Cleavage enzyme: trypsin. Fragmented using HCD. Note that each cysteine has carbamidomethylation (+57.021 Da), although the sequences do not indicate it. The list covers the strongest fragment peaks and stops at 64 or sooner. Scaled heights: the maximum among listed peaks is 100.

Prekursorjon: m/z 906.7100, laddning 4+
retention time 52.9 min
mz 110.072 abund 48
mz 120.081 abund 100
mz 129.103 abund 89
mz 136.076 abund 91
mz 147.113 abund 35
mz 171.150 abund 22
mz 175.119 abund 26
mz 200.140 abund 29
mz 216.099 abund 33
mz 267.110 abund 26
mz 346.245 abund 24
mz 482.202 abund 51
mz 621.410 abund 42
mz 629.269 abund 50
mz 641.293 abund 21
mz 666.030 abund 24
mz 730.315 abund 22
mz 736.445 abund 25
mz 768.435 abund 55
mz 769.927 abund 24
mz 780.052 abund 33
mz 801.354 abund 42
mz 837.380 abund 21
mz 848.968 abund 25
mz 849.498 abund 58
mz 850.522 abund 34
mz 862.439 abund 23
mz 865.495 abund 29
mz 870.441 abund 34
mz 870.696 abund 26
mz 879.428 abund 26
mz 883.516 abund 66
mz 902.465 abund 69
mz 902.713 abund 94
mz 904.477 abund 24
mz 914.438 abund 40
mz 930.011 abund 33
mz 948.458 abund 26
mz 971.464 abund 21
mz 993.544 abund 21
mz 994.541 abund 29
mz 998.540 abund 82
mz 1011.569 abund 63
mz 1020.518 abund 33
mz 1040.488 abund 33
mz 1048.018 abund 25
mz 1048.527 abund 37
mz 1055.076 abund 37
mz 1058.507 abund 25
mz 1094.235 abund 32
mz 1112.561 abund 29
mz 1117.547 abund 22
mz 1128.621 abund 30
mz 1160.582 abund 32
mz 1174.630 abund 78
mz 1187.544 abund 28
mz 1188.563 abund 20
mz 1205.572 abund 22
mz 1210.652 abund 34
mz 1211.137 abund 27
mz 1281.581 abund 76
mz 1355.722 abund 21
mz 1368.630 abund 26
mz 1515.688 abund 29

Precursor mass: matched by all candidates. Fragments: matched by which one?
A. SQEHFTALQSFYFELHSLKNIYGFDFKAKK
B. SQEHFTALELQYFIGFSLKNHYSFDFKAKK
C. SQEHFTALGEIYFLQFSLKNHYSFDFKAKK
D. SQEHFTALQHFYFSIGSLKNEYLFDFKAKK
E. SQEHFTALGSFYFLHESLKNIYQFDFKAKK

E, which is SQEHFTALGSFYFLHESLKNIYQFDFKAKK.

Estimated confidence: fairly confident
Peaks accounted for:
- 110.072: immonium H
- 120.081: immonium F
- 129.103: y1-18
- 136.076: immonium Y
- 147.113: y1
- 200.140: int KA
- 216.099: b2
- 267.110: int EH
- 346.245: y3
- 482.202: b4
- 621.410: y5
- 629.269: b5
- 666.030: y16(3+)
- 730.315: b6
- 736.445: y6
- 801.354: b7
- 865.495: y14(2+)
- 883.516: y7
- 902.465: parent-17(4+)
- 902.713: parent-17(4+) iso1
- 914.438: b8
- 930.011: y15(2+)
- 971.464: b9
- 993.544: y8-18
- 994.541: y8-17
- 998.540: y16(2+)
- 1011.569: y8
- 1040.488: b10-18
- 1048.018: b18(2+)
- 1048.527: b18(2+) iso1
- 1055.076: y17(2+)
- 1058.507: b10
- 1128.621: y18(2+)
- 1160.582: b20-17(2+)
- 1174.630: y9
- 1187.544: b11-18
- 1205.572: b11
- 1355.722: y22(2+)
- 1368.630: b12
- 1515.688: b13